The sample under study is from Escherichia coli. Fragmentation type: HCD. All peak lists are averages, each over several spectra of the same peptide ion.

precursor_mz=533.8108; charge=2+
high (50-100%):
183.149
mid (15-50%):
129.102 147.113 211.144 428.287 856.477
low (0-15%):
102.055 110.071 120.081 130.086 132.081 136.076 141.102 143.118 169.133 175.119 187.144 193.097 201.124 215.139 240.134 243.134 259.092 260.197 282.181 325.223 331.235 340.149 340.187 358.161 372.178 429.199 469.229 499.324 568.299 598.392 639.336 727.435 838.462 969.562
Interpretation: PIEEVAPAIK
Estimated confidence: near certain
Other candidates: none in contention
Formula: C49H83N11O15
Theoretical neutral mass: 1065.6070 Da
Intensity explained: 85%
Protein match: L-lactate dehydrogenase (lldD, P33232)
Location: 112-121
Order not shown by the fragments: none
Annotation: 102.055 (imm E), 129.102 (y1-H2O), 130.086 (y1-NH3), 147.113 (y1), 183.149 (a2), 211.144 (b2), 215.139 (int. IE-CO), 240.134 (int. APA), 243.134 (int. IE), 259.092 (int. EE), 260.197 (y2), 282.181 (int. PAI), 331.235 (y3), 340.149 (int. EEV-H2O), 340.187 (b3), 358.161 (int. EEV), 372.178 (int. IEE), 428.287 (y4), 429.199 (int. EEVA), 469.229 (b4), 499.324 (y5), 568.299 (b5), 598.392 (y6), 639.336 (b6), 727.435 (y7), 838.462 (y8-H2O), 856.477 (y8), 969.562 (y9)